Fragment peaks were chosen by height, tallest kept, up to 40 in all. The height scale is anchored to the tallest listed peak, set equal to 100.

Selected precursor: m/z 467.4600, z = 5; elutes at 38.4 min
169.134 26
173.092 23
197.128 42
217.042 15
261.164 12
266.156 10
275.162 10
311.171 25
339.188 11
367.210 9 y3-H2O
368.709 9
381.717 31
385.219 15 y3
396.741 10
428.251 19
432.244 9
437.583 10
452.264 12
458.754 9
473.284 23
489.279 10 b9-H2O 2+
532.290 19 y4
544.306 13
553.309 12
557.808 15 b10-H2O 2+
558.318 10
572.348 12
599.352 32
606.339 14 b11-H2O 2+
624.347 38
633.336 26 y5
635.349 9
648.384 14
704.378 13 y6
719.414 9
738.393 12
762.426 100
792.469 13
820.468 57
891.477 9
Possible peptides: {"QITNTRPLAHPVVTTATFHTK": 0.60}

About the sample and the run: Species: Mus musculus. Proteins were proteolysed with trypsin. How were the spectra acquired? On Q Exactive HF-X, using HCD.